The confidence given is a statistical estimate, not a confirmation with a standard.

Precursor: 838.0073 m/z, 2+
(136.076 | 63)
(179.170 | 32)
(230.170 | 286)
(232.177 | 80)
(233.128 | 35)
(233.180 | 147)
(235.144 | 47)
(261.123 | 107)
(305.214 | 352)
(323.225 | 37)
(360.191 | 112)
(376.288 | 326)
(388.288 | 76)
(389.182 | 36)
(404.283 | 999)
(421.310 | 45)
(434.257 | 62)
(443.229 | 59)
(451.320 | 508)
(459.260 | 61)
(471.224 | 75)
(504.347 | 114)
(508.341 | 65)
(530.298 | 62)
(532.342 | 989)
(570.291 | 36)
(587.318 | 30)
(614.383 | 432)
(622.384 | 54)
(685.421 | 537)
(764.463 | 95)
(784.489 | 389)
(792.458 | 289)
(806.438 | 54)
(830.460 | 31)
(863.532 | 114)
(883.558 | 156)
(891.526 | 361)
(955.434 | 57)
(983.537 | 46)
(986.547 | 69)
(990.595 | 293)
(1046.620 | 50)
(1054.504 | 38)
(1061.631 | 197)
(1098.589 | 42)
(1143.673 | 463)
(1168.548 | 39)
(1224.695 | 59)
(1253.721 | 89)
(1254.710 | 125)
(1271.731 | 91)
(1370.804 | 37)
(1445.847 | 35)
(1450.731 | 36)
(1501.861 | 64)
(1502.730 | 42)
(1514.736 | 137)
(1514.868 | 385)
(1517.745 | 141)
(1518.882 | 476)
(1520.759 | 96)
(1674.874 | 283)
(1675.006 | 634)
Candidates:
- [TMTpro]-VQPYVVAYK[TMTpro], near certain, 99%
Bond coverage: 8 of 8; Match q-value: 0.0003; From protein: Basigin (BSG, A0A9F2R0T9); Taxon: Python bivittatus; Observed mass: 1674.000 Da; Residues whose order the peaks leave open: none
Interpreted peaks: imm Y 136.076; int. PY-CO 233.128; int. PY 261.123; cleaved tag 305.214; int. PYV 360.191; a1 376.288; int. QPY 389.182; b1 404.283; y1 451.320; int. PYVV 459.260; a2 504.347; int. PYVVA 530.298; b2 532.342; y2 614.383; y3 685.421; a4 764.463; y4 784.489; b4 792.458; a5 863.532; y5 883.558; b5 891.526; b6 990.595; y6 1046.620; b7 1061.631; y7 1143.673; b8 1224.695; y8-NH3 1254.710; y8 1271.731; precursor 1675.006

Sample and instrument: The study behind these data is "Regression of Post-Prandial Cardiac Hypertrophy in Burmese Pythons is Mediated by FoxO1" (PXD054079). Derived from Python bivittatus. Digested with trypsin. The instrument was Q Exactive HF-X. Processing: isotope clusters collapsed and converted to charge 1; other peaks left as measured.